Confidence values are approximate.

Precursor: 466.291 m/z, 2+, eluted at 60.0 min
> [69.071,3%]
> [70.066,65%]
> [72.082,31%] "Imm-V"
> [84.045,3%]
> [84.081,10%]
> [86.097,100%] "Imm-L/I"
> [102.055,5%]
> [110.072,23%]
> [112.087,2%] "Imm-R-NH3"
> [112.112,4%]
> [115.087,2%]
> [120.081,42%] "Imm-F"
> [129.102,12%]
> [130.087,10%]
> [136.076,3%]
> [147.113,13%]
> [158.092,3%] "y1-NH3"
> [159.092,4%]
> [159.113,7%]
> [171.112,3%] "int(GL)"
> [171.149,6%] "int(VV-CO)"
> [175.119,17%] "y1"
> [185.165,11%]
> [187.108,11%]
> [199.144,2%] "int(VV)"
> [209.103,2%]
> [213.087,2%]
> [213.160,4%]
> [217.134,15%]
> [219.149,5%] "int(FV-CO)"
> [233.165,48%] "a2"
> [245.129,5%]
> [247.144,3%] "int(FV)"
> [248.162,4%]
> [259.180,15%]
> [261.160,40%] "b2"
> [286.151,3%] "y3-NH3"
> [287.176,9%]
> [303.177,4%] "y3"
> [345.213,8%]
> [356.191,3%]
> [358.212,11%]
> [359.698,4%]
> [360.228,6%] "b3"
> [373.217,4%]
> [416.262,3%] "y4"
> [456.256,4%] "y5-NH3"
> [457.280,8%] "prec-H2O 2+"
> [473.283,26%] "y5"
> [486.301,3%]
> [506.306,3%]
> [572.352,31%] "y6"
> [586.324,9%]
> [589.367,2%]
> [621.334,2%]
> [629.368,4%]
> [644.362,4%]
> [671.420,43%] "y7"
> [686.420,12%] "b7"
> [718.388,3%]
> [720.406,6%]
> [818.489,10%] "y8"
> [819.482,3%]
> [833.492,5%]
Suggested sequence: IFVVGLGAR - 0.99
PTMs: none | Chemical formula: C44H74N12O10 | Calculated monoisotopic mass: 930.5651 Da | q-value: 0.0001 | Protein: Cytosol aminopeptidase N-terminal domain protein (MXAN_4760, Q1D351) | Position in protein: 79-87 | Precursor neutral mass: 930.567 Da

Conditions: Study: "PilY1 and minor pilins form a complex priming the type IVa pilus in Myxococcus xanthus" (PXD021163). Origin (species): Myxococcus xanthus DK 1622. The sample: strain: DK1622 derivative. The digesting enzyme was trypsin. The measurements were made on Q Exactive.